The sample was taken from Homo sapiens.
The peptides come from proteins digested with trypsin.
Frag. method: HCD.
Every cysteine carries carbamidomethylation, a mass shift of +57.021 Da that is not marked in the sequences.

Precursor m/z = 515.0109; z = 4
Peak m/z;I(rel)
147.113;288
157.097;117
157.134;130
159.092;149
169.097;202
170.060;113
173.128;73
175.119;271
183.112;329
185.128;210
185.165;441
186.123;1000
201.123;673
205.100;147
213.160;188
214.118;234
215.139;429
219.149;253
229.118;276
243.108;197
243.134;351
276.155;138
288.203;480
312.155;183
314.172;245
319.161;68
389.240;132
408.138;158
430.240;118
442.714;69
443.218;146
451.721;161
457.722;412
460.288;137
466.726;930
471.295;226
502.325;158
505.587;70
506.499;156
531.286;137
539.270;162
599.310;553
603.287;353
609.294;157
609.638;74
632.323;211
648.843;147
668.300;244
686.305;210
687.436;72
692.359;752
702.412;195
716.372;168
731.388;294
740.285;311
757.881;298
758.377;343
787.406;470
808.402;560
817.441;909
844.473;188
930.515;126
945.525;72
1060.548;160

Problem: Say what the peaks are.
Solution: y1 +K 147.113 | y2 +E 276.155 | y3 +L 389.240 | y4 +L 502.325 | y6 +GK 687.436 | y8 +EE 945.525 | y9 +D 1060.548 | y10 2+ +H 599.310 | y11 2+ +V 648.843 | y12 2+ +S 692.359 | y13 2+ +M 757.881 | y13 3+ 505.587 | y14 2+ +T 808.402 | y14 3+ 539.270 | b2 +NV 214.118 | a2 186.123 | y13 2+ isotope 758.377

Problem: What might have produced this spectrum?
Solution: NVEVTMSVHDEEGKLLEK
Probability: 0.99
Runners-up: none

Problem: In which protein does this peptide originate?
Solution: Dedicator of cytokinesis protein 5 (DOCK5, Q9H7D0), residues 465 to 482.

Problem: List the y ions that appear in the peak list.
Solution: y1, y2, y3, y4, y6, y8, y9, y10, y11, y12, y13 and y14.